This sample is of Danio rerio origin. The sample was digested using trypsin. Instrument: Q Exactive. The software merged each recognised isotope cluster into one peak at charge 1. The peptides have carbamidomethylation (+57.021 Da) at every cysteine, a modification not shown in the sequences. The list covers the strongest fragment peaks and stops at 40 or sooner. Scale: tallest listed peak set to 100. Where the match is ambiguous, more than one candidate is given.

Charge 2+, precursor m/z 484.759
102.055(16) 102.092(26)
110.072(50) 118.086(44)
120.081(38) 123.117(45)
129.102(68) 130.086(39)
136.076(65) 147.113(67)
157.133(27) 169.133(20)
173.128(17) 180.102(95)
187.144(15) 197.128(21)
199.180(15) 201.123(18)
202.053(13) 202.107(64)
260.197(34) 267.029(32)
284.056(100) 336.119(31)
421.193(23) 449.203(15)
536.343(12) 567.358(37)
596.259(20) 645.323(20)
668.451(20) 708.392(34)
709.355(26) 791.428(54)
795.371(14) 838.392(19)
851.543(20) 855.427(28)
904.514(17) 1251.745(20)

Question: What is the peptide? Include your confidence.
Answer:
1. LM(ox)GDYLLK, probability 0.99

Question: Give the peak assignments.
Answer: 129.10: y1-H2O | 147.11: y1 | 136.08: imm. Y | 791.43: y7-CH4SO | 130.09: y1-NH3 | 260.20: y2 | 708.39: y6 | 336.12: int(GDY) | 855.43: y7 | 197.13: b2-CH4SO | 645.32: b6-CH4SO | 449.20: int(GDYL) | 536.34: y4

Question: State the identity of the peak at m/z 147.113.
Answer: m/z 147.113 represents y1, namely the last residue (K), charge 1+.